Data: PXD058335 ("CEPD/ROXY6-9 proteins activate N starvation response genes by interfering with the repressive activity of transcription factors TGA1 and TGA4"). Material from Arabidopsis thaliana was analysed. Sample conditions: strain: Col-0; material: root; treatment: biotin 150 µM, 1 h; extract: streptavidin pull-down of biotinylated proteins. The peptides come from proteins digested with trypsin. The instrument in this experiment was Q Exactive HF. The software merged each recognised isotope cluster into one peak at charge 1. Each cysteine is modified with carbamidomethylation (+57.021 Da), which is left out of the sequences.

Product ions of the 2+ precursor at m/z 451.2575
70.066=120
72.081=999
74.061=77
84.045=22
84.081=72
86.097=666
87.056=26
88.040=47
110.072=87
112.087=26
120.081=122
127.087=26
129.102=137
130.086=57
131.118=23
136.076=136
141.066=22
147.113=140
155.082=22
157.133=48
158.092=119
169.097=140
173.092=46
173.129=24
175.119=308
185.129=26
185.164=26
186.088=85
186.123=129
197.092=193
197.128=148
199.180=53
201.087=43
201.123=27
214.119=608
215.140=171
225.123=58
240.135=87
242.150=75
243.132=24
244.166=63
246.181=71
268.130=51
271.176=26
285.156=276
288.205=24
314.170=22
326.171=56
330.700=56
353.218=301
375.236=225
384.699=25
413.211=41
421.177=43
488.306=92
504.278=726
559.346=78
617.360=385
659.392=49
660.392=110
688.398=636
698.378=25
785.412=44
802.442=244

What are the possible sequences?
{"VNALESLR": "confident"}

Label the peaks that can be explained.
72.081 → V immonium
84.045 → E-H2O immonium
86.097 → L/I immonium
87.056 → N immonium
112.087 → R-NH3 immonium
157.133 → int. AL-CO
158.092 → y1-NH3
173.129 → int. SL-CO
175.119 → y1
185.129 → int. AL
186.088 → int. NA
186.123 → a2
197.092 → b2-NH3
201.123 → int. SL
214.119 → b2
215.140 → int. LE-CO
225.123 → int. LE-H2O
243.132 → int. LE
268.130 → b3-NH3
271.176 → y2-NH3
285.156 → b3
288.205 → y2
314.170 → int. ALE
375.236 → y3
504.278 → y4
617.360 → y5
688.398 → y6
785.412 → y7-NH3
802.442 → y7

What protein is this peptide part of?
Cullin-4 (CUL4, Q8LGH4), residues 362 to 369; it is shared, with other genes numbering 1.

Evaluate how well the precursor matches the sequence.
Compared with the calculated m/z (451.2587), the error amounts to -2.7 ppm.

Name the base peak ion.
mz=72.081; ion=V immonium; description=the immonium ion of valine

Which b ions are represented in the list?
b2 and b3.